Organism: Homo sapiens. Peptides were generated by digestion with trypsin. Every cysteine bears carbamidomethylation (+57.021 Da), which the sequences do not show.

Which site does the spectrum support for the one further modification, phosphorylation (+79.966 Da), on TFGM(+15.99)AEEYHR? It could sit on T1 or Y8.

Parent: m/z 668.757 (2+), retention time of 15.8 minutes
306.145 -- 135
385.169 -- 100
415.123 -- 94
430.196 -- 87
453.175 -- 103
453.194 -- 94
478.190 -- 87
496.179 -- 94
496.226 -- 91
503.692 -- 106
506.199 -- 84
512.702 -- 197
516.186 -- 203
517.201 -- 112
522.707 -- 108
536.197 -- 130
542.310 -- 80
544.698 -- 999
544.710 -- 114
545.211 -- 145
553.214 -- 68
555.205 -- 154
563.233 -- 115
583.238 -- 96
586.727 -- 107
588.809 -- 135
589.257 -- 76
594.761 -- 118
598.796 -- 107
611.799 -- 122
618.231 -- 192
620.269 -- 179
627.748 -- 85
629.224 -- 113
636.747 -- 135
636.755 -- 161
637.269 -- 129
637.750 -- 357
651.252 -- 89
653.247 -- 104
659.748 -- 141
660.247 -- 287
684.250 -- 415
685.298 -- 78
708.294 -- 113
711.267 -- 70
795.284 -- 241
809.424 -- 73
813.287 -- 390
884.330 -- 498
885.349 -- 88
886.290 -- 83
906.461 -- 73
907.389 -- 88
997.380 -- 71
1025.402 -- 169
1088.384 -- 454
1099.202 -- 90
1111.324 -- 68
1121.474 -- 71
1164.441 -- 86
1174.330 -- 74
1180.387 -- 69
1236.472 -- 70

The modification is on Y8: TFGM(+15.99)AEEY(+79.97)HR. A fit to y8++ at 544.698, y6 at 884.330 and y8 at 1088.384 is obtained with Y8 and not with T1.

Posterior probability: 99%
Annotation: 555.205 is y3, 684.250 is y4, 813.287 is y5, 884.330 is y6, 516.186 is y7++, 1088.384 is y8, 544.698 is y8++, 618.231 is y9++, 306.145 is b3, 453.175 is b4, 795.284 is y5-H2O, 512.702 is y8-CH4SO++, 589.257 is b6-CH4SO, 636.755 is prec-CH4SO++, 659.748 is prec-H2O++, 660.247 is prec-NH3++